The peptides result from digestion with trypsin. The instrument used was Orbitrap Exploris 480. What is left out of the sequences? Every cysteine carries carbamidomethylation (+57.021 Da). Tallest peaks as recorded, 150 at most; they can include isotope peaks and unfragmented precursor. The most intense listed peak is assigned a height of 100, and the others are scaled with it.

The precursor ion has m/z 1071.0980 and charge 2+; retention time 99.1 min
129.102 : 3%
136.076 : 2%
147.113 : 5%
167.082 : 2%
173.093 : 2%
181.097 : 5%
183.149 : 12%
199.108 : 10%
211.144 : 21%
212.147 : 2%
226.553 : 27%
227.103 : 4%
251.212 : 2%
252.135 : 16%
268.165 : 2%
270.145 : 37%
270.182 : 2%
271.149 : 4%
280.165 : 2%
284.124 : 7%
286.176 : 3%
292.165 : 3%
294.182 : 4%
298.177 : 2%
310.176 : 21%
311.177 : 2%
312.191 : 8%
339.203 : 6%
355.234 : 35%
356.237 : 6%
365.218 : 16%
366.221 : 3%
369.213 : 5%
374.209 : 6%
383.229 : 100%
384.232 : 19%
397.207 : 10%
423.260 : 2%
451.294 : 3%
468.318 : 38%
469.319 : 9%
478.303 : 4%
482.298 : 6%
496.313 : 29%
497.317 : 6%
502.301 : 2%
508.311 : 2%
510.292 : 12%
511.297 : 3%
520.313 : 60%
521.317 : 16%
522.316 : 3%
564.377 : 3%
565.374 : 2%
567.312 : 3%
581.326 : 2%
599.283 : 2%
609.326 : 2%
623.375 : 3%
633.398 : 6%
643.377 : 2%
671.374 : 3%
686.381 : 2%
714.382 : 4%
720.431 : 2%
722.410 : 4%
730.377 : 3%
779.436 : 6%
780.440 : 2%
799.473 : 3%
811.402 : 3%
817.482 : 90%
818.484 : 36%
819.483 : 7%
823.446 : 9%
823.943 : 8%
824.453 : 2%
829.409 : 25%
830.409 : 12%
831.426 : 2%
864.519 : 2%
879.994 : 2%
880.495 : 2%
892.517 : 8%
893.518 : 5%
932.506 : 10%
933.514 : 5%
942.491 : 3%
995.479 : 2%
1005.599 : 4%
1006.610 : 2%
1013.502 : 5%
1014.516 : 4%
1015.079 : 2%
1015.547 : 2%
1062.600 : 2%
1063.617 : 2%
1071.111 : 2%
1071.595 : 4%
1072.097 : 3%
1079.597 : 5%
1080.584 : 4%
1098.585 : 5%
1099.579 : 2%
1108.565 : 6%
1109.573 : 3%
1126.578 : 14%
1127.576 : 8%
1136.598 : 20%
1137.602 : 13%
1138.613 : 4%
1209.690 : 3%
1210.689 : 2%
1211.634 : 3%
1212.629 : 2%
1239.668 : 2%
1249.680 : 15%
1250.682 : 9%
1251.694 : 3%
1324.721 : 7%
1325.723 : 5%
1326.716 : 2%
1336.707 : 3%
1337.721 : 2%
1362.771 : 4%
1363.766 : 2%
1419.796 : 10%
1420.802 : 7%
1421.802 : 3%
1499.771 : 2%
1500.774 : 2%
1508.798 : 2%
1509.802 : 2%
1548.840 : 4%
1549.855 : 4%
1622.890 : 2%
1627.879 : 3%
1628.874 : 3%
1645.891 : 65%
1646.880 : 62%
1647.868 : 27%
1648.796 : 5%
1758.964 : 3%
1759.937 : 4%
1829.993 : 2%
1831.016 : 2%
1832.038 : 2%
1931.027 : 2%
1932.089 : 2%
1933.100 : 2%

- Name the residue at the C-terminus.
  Lysine (K)

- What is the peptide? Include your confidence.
  IPTALPEGLLGFDPSLPLYK
ID confidence: high, 99%
Other contenders: none

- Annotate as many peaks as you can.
    147.11 y1+
  310.18 y2+
  423.26 y3+
  520.31 y4+
  633.40 y5+
  720.43 y6+
  817.48 y7+
  932.51 y8+
  1136.60 y10+
  1249.68 y11+
  1362.77 y12+
  1419.80 y13+
  1548.84 y14+
  1645.89 y15+
  823.45 y15++
  1758.96 y16+
  879.99 y16++
  1829.99 y17+
  211.14 b2+
  312.19 b3+
  383.23 b4+
  496.31 b5+
  722.41 b7+
  779.44 b8+
  892.52 b9+
  1005.60 b10+
  1209.69 b12+
  1324.72 b13+
  1508.80 b15+
  129.10 y1-H2O+
  292.17 y2-H2O+
  502.30 y4-H2O+
  799.47 y7-H2O+
  1627.88 y15-H2O+
  294.18 b3-H2O+
  365.22 b4-H2O+
  478.30 b5-H2O+
  183.15 a2+
  355.23 a4+
  468.32 a5+
  864.52 a9+
  173.09 int(TA)
  181.10 int(PT-H2O)
  199.11 int(PT)
  227.10 int(PE)
  252.14 int(PTA-H2O)
  268.17 int(TAL-H2O)
  270.15 int(PTA)
  280.17 int(PSL-H2O)
  284.12 int(PEG)
  286.18 int(TAL)
  298.18 int(PSL)
  374.21 int(PLY)
  397.21 int(LPEG)
  508.31 int(PSLPL)
  510.29 int(PEGLL)
  567.31 int(PEGLLG)
  609.33 int(PTALPE)
  671.37 int(PSLPLY)
  136.08 Y immonium
  212.15 b2+ M+1
  271.15 int(PTA) M+1
  311.18 y2+ M+1
  356.24 a4+ M+1
  366.22 b4-H2O+ M+1
  384.23 b4+ M+1
  469.32 a5+ M+1
  497.32 b5+ M+1
  511.30 int(PEGLL) M+1
  521.32 y4+ M+1
  522.32 y4+ M+2
  780.44 b8+ M+1
  818.48 y7+ M+1
  819.48 y7+ M+2
  823.94 y15++ M+1
  880.50 y16++ M+1
  893.52 b9+ M+1
  933.51 y8+ M+1
  1006.61 b10+ M+1
  1137.60 y10+ M+1
  1138.61 y10+ M+2
  1210.69 b12+ M+1
  1250.68 y11+ M+1
  1251.69 y11+ M+2
  1325.72 b13+ M+1
  1326.72 b13+ M+2
  1363.77 y12+ M+1
  1420.80 y13+ M+1
  1421.80 y13+ M+2
  1509.80 b15+ M+1
  1549.86 y14+ M+1
  1628.87 y15-H2O+ M+1

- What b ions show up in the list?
  b2, b3, b4, b5, b7, b8, b9, b10, b12, b13 and b15.

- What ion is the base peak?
  The m/z 383.229 peak is b4+, meaning the first 4 residues (IPTA), charge 1+.

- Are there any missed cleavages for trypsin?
  There are none.

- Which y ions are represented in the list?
  y1, y2, y3, y4, y5, y6, y7, y8, y10, y11, y12, y13, y14, y15, y16 and y17.